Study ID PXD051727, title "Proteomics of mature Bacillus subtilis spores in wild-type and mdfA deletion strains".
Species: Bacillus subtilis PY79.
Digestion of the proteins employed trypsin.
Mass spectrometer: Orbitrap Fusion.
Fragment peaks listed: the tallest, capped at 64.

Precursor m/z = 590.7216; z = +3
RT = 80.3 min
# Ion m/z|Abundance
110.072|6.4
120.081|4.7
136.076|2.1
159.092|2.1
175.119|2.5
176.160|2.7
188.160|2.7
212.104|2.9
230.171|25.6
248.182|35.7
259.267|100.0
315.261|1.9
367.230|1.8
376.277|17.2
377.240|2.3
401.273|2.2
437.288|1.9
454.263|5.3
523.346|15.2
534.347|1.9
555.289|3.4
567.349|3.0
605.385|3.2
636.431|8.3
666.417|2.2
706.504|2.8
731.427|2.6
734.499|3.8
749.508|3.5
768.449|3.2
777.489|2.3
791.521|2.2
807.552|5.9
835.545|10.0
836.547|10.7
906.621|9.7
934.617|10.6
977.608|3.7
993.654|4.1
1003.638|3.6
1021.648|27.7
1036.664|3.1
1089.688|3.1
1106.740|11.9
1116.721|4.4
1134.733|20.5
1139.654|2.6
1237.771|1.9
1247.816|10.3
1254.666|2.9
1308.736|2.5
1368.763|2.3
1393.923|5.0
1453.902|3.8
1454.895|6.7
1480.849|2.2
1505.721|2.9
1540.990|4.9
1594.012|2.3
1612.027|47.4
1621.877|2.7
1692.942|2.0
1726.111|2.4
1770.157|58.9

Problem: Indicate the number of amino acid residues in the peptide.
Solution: Its length is 9 residues.

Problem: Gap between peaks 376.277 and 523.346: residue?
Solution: The separation is 147.069, consistent with phenylalanine (F) at residue mass 147.068.

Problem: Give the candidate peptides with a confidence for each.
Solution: {"(+229.16)-FK(+229.16)TVSLIFK(+229.16)": 0.99}

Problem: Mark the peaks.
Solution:
- 376.277: y1
- 523.346: y2
- 636.431: y3
- 749.508: y4
- 836.547: y5
- 1036.664: y7
- 1393.923: y8
- 377.240: b1
- 734.499: b2
- 835.545: b3
- 934.617: b4
- 1021.648: b5
- 1134.733: b6
- 1247.816: b7
- 1003.638: b5-H2O
- 1116.721: b6-H2O
- 706.504: a2
- 807.552: a3
- 906.621: a4
- 993.654: a5
- 1106.740: a6
- 1770.157: precursor
- 120.081: immonium F
- 230.171: tag ion

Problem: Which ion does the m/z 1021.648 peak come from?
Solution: The annotation at m/z 1021.648 is b5, which stands for the first 5 residues (FKTVS), charge 1+.

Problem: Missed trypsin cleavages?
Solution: 1, namely after K2.

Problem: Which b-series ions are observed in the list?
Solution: b1, b2, b3, b4, b5, b6 and b7.

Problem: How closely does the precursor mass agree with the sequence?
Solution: Calc. m/z 590.7214, error +0.3 ppm.